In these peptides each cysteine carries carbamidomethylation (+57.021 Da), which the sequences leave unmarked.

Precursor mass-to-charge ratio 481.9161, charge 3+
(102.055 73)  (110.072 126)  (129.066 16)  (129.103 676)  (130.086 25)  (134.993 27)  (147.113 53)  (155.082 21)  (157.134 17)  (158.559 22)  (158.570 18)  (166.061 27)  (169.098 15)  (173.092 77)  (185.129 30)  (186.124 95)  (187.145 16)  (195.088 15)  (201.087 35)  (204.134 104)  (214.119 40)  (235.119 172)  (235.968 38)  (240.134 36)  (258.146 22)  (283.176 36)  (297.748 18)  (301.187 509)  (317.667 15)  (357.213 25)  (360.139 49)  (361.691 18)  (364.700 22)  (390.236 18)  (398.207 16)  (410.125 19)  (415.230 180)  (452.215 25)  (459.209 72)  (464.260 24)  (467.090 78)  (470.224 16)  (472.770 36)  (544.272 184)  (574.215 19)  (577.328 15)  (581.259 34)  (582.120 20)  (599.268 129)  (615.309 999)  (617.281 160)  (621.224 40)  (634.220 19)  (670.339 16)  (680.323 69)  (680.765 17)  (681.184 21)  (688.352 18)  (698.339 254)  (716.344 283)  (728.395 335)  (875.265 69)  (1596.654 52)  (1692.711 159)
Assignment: EKTEEVIAENPGK, firm, 99%
Mods: none; Chemical formula: C61H102N16O24; Precursor mass error: +0.8 ppm; Intensity explained: 77%; Order not shown by the fragments: E1-K2, T3-E5
What each peak is: 102.055 is a1 | 129.103 is y1-H2O | 130.086 is y1-NH3 | 147.113 is y1 | 155.082 is PG internal | 157.134 is IA-CO internal | 173.092 is AE-CO internal | 185.129 is IA internal | 186.124 is y2-H2O | 201.087 is AE internal | 204.134 is y2 | 240.134 is b2-H2O | 258.146 is b2 | 283.176 is y3-H2O | 301.187 is y3 | 360.139 is TEE internal | 364.700 is y7++ | 398.207 is y4-NH3 | 415.230 is y4 | 459.209 is TEEV internal | 470.224 is b4-H2O | 544.272 is y5 | 599.268 is b5-H2O | 615.309 is y6 | 617.281 is b5 | 688.352 is a6 | 698.339 is b6-H2O | 716.344 is b6 | 728.395 is y7

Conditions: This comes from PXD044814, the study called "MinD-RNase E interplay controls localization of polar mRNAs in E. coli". Sample organism: Escherichia coli. The study asks which proteins localize E. coli mRNAs to the cell poles. Polar transcripts tagged with MS2 binding sites, or an untagged binding-site control, were expressed in a minicell-producing strain. Proteins bound to MS2-GFP were pulled down from purified minicells with anti-GFP and identified by LC-MS/MS. The sample: strain: chi1488 (minicell-producing); material: minicells (cell poles); extract: anti-GFP pull-down of MS2-GFP-bound RNA, on-bead tryptic digest. Digestion protease: trypsin. The data come from Q Exactive Plus. Where isotope peaks gave a fragment's charge, it was converted to its singly charged m/z.